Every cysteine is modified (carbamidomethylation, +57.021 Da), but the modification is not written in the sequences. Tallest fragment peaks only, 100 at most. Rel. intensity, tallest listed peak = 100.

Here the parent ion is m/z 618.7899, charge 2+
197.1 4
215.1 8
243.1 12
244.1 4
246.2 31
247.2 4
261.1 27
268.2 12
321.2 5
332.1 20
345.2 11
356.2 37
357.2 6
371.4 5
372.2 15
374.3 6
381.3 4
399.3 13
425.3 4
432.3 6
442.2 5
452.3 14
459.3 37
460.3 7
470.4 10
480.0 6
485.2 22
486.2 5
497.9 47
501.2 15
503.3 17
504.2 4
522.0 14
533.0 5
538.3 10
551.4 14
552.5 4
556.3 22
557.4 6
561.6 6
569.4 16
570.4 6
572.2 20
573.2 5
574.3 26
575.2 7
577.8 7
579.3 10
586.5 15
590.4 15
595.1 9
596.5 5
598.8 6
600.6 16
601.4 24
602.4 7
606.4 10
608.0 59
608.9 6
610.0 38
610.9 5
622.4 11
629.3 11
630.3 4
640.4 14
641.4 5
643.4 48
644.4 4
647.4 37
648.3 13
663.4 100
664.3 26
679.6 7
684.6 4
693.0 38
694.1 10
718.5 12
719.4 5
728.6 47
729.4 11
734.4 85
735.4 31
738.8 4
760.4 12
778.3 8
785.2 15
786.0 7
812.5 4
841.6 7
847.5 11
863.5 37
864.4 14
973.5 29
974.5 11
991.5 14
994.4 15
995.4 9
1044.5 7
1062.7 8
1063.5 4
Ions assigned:
- y2, 246.2
- y3, 345.2
- y4, 459.3
- y5, 606.4
- y6, 663.4
- y7, 734.4
- y8, 863.5
- y8^2+, 432.3
- y9, 994.4
- y9^2+, 497.9
- b2, 243.1
- b3, 374.3
- b4, 503.3
- b5, 574.3
- b7, 778.3
- b9, 991.5
- y4-NH3, 442.2
- b3-H2O, 356.2
- b4-H2O, 485.2
- b5-H2O, 556.3
- b7-H2O, 760.4
- b9-H2O, 973.5
- b10-H2O, 1044.5
- a2, 215.1
- prec-H2O^2+, 610.0
- y4 M+1, 460.3
- b4 M+1, 504.2
- b5-H2O M+1, 557.4
- b5 M+1, 575.2
- y6 M+1, 664.3
- y7 M+1, 735.4
- y8 M+1, 864.4
- y9 M+1, 995.4
Peptide: ELMEAGM(ox)NVAR
Estimated confidence: 99%
Backbone bonds with an ion: 8 of 10 | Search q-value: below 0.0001 | Protein match: Pyruvate kinase (L860_01990, A0A9X5LWA9) | Residues: 3-13 | Precursor neutral mass: 1235.565 Da | Order not shown by the fragments: E1-L2, A10-R11

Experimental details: Taxon: Cutibacterium granulosum DSM 20700. The protein sample was treated with trypsin for digestion. The instrument in this experiment was Orbitrap Fusion Lumos; ions were fragmented by CID. Fragment tolerance: 0.5 m/z.